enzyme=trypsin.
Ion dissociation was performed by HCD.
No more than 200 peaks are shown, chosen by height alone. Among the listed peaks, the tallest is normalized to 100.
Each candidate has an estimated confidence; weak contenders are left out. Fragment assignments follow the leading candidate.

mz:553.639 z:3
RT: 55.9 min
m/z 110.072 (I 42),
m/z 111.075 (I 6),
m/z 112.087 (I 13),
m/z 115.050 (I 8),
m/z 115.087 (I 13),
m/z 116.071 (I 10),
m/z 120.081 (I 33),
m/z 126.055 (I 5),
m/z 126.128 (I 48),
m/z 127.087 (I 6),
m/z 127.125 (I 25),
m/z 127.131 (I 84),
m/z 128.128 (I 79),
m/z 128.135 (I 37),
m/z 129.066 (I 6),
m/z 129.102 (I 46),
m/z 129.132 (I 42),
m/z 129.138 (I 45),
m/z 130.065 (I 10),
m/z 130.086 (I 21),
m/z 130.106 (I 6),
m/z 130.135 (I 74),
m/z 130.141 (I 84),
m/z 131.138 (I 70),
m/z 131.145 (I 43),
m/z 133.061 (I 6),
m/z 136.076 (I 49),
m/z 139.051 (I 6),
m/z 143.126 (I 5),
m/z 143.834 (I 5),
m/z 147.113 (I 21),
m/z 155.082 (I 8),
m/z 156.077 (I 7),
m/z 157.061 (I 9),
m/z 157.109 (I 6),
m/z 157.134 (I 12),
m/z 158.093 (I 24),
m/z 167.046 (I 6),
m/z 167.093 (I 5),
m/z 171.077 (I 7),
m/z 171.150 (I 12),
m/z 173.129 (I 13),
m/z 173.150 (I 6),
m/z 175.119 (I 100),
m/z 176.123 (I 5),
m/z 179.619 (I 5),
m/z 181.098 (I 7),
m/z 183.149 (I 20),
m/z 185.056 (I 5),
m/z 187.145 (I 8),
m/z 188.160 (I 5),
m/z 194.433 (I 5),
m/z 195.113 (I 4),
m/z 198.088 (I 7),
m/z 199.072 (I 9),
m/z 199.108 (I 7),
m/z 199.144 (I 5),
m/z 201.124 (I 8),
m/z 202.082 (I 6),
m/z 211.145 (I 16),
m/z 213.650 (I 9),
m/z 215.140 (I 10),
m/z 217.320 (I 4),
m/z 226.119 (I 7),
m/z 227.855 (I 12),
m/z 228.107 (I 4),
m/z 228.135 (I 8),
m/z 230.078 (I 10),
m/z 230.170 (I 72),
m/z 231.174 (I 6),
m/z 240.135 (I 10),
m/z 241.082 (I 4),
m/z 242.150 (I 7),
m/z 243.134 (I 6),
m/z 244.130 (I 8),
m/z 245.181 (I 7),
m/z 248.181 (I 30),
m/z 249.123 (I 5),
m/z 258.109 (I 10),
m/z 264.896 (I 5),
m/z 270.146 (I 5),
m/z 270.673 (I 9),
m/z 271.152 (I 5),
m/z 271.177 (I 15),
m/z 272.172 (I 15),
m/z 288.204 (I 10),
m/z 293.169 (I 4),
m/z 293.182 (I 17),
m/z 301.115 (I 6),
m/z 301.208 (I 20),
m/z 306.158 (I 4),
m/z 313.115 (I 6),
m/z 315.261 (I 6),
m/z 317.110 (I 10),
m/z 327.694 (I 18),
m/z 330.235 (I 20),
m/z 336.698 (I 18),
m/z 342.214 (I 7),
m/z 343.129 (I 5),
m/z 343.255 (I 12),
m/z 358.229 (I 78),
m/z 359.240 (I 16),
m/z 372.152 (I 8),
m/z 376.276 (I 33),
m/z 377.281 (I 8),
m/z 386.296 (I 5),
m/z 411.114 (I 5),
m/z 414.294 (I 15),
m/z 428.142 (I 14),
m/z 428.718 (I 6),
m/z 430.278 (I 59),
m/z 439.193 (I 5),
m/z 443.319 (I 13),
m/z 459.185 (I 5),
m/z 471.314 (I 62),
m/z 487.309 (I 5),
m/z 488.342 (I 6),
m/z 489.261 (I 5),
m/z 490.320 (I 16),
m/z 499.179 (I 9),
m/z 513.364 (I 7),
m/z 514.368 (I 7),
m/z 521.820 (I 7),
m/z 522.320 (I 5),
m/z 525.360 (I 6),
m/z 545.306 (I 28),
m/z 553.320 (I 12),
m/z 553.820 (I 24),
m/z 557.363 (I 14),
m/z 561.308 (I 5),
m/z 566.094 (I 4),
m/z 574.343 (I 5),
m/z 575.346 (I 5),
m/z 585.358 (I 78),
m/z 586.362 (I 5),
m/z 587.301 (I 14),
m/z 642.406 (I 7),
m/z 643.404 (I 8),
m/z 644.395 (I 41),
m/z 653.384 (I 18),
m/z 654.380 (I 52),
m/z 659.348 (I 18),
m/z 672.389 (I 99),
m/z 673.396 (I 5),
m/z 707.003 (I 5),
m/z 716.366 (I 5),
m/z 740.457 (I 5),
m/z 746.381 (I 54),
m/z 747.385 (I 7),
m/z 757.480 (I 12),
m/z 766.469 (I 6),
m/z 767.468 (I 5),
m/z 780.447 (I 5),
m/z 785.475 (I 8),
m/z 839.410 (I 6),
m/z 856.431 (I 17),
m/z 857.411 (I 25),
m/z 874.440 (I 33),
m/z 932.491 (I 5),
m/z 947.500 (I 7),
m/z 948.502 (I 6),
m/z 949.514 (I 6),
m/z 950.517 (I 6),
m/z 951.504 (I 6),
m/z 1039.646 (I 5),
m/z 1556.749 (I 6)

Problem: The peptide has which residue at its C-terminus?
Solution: Arginine, written R.

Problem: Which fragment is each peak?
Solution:
mz,ion
175.12,y1 +R
288.20,y2 +I
359.24,y3 +A
430.28,y4 +A
545.31,y5 +D
659.35,y6 +N
746.38,y7 +S
874.44,y8 +Q
358.23,b1 +(tmt)-Q
471.31,b2 +L
585.36,b3 +N
672.39,b4 +S
785.48,b5 +L
157.11,y1-H2O
158.09,y1-NH3
271.18,y2-NH3
342.21,y3-NH3
856.43,y8-H2O
857.41,y8-NH3
428.72,y8-H2O²⁺
654.38,b4-H2O
330.24,a1
443.32,a2
557.36,a3
644.40,a4
757.48,a5
173.13,SL-CO internal
201.12,SL internal
202.08,NS internal
228.14,LN internal
230.08,ND internal
242.15,LQ internal
258.11,DAA internal
301.12,NDA internal
317.11,SND internal
372.15,NDAA internal
112.09,R-NH3 immonium
230.17,cleaved tag
126.13,tag reporter
127.13,tag reporter
127.13,tag reporter
128.13,tag reporter
128.14,tag reporter
129.13,tag reporter
129.14,tag reporter
130.14,tag reporter
130.14,tag reporter
131.14,tag reporter
131.15,tag reporter
176.12,y1 13C
231.17,cleaved tag 13C
586.36,b3 13C
673.40,b4 13C
747.39,y7 13C

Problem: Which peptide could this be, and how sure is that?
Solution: (tmt)-QLNSLQSNDAAIR (prob. 99%)

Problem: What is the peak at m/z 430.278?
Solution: The annotation at m/z 430.278 is y4, which stands for the last 4 residues (AAIR), charge 1+.

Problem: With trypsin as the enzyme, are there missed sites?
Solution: Count: 0.

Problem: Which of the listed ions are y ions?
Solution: y1, y2, y3, y4, y5, y6, y7 and y8.